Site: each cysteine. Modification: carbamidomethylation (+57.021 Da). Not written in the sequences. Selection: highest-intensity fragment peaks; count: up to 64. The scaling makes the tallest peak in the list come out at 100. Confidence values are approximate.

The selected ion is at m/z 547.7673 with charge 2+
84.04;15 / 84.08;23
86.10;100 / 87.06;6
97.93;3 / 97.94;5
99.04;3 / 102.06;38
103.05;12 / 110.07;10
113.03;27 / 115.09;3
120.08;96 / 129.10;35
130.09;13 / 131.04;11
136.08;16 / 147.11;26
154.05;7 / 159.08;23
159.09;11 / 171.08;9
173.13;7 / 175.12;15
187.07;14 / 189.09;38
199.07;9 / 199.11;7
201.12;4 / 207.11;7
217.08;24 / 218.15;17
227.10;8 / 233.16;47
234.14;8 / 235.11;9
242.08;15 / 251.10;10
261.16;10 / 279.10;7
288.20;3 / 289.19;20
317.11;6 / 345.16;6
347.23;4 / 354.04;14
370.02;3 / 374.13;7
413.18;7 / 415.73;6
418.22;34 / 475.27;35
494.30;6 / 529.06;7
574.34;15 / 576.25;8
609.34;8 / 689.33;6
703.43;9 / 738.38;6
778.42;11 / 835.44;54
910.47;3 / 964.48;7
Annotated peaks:
| m/z | ion |
|---|---|
| 147.11 | y1 |
| 218.15 | y2 |
| 289.19 | y3 |
| 475.27 | y4 |
| 574.34 | y5 |
| 778.42 | y7 |
| 835.44 | y8 |
| 418.22 | y8^2+ |
| 964.48 | y9 |
| 131.04 | b1 |
| 317.11 | b3 |
| 374.13 | b4 |
| 129.10 | y1-H2O |
| 130.09 | y1-NH3 |
| 201.12 | y2-NH3 |
| 242.08 | b2-H2O |
| 103.05 | a1 |
| 84.04 | imm E-H2O |
| 84.08 | imm K-NH3 |
| 102.06 | imm E |
| 120.08 | imm F |
| 159.09 | imm W |
Match: (carb)-SEGGFVWAAK (highly likely)
Mods: carbamylation on the N-terminus
Molecular formula: C50H71N13O15
Calculated monoisotopic mass: 1093.5193 Da
Intensity explained: 49%
Bond coverage: 9 of 9
Protein match: Isocitrate dehydrogenase [NADP] (NEMVEDRAFT_v1g205753, A7S2F7)
Protein positions: 243-252
Species: Nematostella vectensis
Observed mass: 1093.520 Da
Stretches of unproven order: none

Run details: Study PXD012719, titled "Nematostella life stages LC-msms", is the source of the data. The biological source of the sample is Nematostella vectensis. The enzyme used for digestion was trypsin. How were the spectra acquired? On Q Exactive, using HCD.